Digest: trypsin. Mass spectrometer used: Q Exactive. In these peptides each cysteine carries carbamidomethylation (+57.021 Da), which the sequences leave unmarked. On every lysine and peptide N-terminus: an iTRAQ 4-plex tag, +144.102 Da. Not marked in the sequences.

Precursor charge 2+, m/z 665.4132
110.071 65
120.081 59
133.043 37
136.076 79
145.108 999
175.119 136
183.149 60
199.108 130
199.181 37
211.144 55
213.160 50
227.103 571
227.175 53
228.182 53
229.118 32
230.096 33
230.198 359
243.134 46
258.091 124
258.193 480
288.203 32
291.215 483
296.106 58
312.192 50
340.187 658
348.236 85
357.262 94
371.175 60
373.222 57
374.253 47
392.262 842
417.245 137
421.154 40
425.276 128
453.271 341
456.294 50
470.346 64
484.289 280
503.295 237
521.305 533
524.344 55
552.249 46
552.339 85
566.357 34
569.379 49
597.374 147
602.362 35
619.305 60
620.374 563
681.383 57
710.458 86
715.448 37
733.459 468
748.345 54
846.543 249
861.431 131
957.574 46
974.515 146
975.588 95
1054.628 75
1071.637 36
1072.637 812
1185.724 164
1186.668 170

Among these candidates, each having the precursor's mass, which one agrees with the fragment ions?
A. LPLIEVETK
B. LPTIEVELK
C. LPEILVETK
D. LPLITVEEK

Answer: C
In terms of matched b and y ions, the counts are 8 for A, 6 for B, 12 for C and 4 for D.

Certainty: confident
Matched peaks: 145.108 = intact tag, 199.108 = int(PE-CO), 199.181 = int(IL-CO), 213.160 = int(LV), 227.103 = int(PE), 227.175 = int(IL), 229.118 = int(VE), 230.198 = a1, 243.134 = int(EI), 258.193 = b1, 291.215 = y1, 340.187 = int(PEI), 374.253 = y2-H2O, 392.262 = y2, 453.271 = int(PEIL), 456.294 = a3, 484.289 = b3, 503.295 = y3-H2O, 521.305 = y3, 552.339 = int(PEILV), 569.379 = a4, 597.374 = b4, 602.362 = y4-H2O, 620.374 = y4, 681.383 = int(PEILVE), 710.458 = b5, 715.448 = y5-H2O, 733.459 = y5, 846.543 = y6, 957.574 = y7-H2O, 975.588 = y7, 1054.628 = y8-H2O, 1072.637 = y8